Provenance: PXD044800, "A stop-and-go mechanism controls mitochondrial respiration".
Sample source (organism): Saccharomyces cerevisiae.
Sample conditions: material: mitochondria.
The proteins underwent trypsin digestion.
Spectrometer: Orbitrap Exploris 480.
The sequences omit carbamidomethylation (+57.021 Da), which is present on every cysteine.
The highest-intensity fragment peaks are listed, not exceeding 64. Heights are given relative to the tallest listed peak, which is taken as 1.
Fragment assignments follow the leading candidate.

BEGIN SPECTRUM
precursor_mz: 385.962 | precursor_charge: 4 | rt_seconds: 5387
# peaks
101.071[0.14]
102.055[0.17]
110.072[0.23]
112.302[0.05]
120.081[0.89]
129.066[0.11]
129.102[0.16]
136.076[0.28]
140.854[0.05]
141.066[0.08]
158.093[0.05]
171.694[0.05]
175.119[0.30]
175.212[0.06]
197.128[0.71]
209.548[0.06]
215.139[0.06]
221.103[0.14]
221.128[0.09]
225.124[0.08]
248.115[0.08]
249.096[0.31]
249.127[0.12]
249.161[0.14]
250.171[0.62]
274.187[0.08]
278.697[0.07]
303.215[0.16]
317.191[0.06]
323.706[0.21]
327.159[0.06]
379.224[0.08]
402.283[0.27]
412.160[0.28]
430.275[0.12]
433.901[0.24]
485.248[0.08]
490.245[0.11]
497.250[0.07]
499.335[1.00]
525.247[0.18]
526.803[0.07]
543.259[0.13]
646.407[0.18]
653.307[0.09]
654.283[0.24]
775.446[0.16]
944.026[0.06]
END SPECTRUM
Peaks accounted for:
175.12  y1
303.22  y2
402.28  y3
499.34  y4
250.17  y4^2
646.41  y5
323.71  y5^2
775.45  y6
225.12  b2
490.25  b4
653.31  b5
327.16  b5^2
158.09  y1-NH3
379.22  y6-H2O^2
197.13  a2
543.26  internal HYIE
101.07  immonium Q
102.06  immonium E
110.07  immonium H
120.08  immonium F
136.08  immonium Y
Top candidate: (pyro)-ELQHYIEFPVKR, medium
Measured neutral mass: 1539.819 Da